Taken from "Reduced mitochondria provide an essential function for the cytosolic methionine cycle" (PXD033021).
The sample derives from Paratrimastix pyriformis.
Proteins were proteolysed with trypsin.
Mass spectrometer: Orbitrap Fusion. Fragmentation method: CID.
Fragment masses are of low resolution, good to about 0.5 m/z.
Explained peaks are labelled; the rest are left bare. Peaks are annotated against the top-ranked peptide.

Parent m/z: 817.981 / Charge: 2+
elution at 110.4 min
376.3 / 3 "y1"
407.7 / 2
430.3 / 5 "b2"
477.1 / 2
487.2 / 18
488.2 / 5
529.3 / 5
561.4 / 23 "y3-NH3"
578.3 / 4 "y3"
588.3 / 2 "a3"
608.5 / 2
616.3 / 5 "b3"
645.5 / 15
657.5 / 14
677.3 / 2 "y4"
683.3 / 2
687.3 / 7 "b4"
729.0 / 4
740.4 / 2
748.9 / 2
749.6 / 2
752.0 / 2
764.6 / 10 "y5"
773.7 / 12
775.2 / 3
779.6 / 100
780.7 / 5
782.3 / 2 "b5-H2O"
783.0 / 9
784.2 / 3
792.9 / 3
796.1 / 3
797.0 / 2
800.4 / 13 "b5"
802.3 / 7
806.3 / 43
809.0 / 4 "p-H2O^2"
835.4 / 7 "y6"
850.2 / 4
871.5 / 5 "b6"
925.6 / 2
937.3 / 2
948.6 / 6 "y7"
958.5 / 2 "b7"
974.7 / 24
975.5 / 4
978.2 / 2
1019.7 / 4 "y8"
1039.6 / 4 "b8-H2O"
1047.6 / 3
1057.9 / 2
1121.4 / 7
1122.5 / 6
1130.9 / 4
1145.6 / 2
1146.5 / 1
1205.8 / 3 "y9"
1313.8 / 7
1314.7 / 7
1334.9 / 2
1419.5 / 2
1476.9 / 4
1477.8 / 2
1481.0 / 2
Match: [+229.1629]-AEWAIASVTTK[+229.1629]
ID confidence: firm
Modifications: a TMT 6/10/11-plex tag on the N-terminus and a TMT 6/10/11-plex tag on K11; Formula: C69[13C]8H125N15[15N]2O21; Backbone bonds with an ion: 8 of 10; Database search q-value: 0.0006; Species: Paratrimastix pyriformis; Peptide ends: one end was not made by the enzyme; Stretches of unproven order: A1-E2